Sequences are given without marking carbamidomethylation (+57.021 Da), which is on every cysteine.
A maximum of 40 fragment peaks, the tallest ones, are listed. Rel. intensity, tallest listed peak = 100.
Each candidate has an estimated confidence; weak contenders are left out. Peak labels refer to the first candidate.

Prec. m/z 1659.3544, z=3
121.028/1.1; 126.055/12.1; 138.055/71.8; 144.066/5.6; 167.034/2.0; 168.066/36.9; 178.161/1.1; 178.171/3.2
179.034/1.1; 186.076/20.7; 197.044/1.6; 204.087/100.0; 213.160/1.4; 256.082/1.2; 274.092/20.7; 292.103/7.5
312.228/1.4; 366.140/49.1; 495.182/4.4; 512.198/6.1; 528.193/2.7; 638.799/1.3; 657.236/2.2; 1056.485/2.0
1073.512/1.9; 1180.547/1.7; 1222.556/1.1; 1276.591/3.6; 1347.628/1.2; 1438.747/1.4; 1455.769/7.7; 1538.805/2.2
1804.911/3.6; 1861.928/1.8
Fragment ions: y10 at 1073.512, b2 at 213.160, b3 at 312.228, y10-17 at 1056.485, HexNAc fragment oxonium at 138.055, HexNAc fragment oxonium at 144.066, HexNAc-2H2O oxonium at 168.066, HexNAc-H2O oxonium at 186.076, HexNAc oxonium at 204.087, NeuAc-H2O oxonium at 274.092, NeuAc oxonium at 292.103, HexHexNAc oxonium at 366.140, HexHexNAcFuc oxonium at 512.198, Hex2HexNAc oxonium at 528.193, HexHexNAcNeuAc oxonium at 657.236, Y0 at 1455.769, Y1+Fuc at 1804.911, Y2 at 1861.928
Interpretation: VLVAPPSEEANTTK plus an N-glycan near 3518 Da; its composition is open, taking the precursor as the M+2 isotope peak [probable]
Precursor neutral mass: 4975.041 Da

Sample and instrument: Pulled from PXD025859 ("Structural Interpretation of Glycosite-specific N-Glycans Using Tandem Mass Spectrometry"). The sample: organism: Mus musculus; material: brain; treatment: untreated; extract: C18 desalting, MAX then HILIC glycopeptide enrichment. Digested with trypsin. The instrument was Orbitrap Fusion Lumos, and the fragmentation method was HCD.